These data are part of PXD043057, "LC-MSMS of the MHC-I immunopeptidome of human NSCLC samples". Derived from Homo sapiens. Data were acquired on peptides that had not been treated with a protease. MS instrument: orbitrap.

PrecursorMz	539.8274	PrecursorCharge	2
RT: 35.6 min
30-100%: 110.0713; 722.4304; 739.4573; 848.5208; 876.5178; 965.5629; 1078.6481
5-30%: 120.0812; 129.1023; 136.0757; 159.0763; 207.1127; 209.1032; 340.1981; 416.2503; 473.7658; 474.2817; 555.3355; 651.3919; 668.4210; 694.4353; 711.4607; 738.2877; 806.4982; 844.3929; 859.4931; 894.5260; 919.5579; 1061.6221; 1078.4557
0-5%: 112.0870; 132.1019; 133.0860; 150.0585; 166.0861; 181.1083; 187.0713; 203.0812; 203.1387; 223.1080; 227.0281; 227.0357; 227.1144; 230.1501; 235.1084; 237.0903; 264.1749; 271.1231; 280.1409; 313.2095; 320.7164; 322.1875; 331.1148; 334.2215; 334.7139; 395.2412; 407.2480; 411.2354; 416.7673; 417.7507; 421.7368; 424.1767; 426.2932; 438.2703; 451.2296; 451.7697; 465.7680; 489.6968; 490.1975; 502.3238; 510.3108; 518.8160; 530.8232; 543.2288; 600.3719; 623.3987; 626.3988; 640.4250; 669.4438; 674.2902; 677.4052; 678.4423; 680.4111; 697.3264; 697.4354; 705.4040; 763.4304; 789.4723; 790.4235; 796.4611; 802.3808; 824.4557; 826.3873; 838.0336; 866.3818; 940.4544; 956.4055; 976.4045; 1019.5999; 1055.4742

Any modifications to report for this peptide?
No, none.

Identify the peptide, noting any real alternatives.
RRIEIAHAL (confidence 99%)

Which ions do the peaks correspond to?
{"110.0713": "Imm-H", "112.0870": "Imm-R-NH3", "132.1019": "y1", "203.1387": "y2", "280.1409": "internal-AHA", "313.2095": "b2", "322.1875": "y3-H2O", "334.7139": "b5^2", "340.1981": "y3", "411.2354": "y4", "426.2932": "b3", "451.2296": "internal-EIAH", "465.7680": "b8-NH3^2", "474.2817": "b8^2", "530.8232": "prec-H2O^2", "555.3355": "b4", "640.4250": "a5", "651.3919": "b5-NH3", "668.4210": "b5", "711.4607": "a6", "722.4304": "b6-NH3", "739.4573": "b6", "848.5208": "a7", "859.4931": "b7-NH3", "876.5178": "b7", "1078.6481": "prec"}

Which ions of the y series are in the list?
y1, y2, y3 and y4.

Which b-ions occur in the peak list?
b2, b3, b4, b5, b6, b7 and b8.